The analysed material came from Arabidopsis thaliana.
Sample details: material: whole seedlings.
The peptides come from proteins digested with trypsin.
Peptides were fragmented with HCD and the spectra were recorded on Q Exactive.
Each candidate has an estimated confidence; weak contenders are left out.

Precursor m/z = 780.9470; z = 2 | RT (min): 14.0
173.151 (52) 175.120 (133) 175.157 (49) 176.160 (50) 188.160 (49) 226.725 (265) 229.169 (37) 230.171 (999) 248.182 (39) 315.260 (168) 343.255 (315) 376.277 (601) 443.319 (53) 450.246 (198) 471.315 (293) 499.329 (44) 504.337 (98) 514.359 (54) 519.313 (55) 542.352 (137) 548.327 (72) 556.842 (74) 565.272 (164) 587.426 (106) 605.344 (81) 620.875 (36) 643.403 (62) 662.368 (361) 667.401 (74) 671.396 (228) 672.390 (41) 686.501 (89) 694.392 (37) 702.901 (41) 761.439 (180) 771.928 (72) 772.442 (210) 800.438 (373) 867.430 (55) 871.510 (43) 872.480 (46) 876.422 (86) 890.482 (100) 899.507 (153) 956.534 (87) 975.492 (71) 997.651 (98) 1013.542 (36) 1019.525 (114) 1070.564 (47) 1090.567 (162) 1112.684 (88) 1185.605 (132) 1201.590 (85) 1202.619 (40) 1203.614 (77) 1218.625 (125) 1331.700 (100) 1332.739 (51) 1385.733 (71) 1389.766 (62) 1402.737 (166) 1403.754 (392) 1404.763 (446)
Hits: {"[+229.1629]-LQAEEVGGGDK[+229.1629]": 0.99}
Modified residues: a TMT 6/10/11-plex tag on the N-terminus and a TMT 6/10/11-plex tag on K11; Chemical formula: C61[13C]8H115N15[15N]2O23; Precursor mass error: +15.0 ppm; Share of listed intensity explained: 61%; Cleavages seen: 10 of 10; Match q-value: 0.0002; From protein: Magnesium protoporphyrin IX methyltransferase, chloroplastic (CHLM, Q9SW18); Organism: Arabidopsis thaliana; Neutral mass: 1559.879 Da
Fragment assignments: 230.171 is intact tag, 315.260 is a1+, 343.255 is b1+, 376.277 is y1+, 443.319 is a2+, 471.315 is b2+, 514.359 is a3+, 542.352 is b3+, 548.327 is y3+, 605.344 is y4+, 643.403 is a4+, 662.368 is y5+, 671.396 is b4+, 672.390 is b4+ isotope, 761.439 is y6+, 771.928 is p-H2O++, 772.442 is a5+, 800.438 is b5+, 871.510 is a6+, 872.480 is y7-H2O+, 890.482 is y7+, 899.507 is b6+, 956.534 is b7+, 1013.542 is b8+, 1019.525 is y8+, 1070.564 is b9+, 1090.567 is y9+, 1185.605 is b10+, 1201.590 is y10-NH3+, 1218.625 is y10+